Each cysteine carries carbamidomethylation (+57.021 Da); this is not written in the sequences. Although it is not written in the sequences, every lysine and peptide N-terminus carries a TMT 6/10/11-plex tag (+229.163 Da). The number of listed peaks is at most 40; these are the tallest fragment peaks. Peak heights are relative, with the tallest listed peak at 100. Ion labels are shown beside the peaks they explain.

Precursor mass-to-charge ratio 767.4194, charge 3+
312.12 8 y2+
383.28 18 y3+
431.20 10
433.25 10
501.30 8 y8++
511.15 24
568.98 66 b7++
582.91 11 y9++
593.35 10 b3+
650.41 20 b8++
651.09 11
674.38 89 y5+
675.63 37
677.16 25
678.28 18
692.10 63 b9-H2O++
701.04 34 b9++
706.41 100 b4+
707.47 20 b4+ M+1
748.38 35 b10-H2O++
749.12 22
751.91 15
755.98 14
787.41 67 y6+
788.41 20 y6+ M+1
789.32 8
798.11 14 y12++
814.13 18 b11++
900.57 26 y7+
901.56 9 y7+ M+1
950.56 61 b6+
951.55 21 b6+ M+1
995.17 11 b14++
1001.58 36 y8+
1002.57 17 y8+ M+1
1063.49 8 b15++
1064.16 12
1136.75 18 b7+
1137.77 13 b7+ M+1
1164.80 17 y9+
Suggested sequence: YSLLPFWYTLLYQAHR [99%]
Precursor mass error: +0.3 ppm
Matched intensity: 80%
Backbone bonds with an ion: 11 of 15
Measured neutral mass: 2299.236 Da
Stretches of unproven order: Y1-L3, P5-F6, Y12-Q13

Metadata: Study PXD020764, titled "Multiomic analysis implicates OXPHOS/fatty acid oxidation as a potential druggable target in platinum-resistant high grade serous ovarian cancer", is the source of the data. The sample was prepared from Homo sapiens. The protease here was trypsin. Measured on Orbitrap Fusion (CID). Low-resolution MS/MS; allow 0.5 m/z on fragment masses.